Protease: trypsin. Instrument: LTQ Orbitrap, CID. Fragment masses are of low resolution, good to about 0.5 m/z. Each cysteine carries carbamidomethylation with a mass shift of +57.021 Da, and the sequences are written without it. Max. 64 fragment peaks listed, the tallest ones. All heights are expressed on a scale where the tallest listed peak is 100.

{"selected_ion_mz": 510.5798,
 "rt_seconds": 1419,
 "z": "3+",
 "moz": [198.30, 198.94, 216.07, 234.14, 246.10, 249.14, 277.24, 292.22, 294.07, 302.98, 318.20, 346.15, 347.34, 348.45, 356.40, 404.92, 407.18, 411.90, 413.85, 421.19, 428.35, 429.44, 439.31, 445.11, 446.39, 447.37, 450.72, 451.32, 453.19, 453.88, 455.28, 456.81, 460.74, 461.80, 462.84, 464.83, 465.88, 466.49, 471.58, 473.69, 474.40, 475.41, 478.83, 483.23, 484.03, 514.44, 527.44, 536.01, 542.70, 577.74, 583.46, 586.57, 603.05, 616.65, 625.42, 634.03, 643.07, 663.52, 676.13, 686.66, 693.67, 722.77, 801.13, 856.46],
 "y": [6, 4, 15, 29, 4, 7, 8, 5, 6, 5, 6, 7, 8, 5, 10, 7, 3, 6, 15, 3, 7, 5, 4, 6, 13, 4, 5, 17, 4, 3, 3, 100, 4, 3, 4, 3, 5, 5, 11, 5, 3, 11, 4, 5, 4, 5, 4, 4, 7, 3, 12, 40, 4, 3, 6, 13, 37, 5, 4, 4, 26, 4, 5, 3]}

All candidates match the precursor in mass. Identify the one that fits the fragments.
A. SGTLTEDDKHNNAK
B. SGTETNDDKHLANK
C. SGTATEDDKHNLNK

A, i.e. SGTLTEDDKHNNAK.

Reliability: confident
Fragment assignments: y4 = 446.39, y5 = 583.46, y7++ = 413.85, y8++ = 471.58, y10++ = 586.57, y11++ = 643.07, y12++ = 693.67, b3 = 246.10, y11-H2O++ = 634.03, y12-H2O+++ = 456.81, y6++ or b10-H2O+++ = 356.40, y4 isotope = 447.37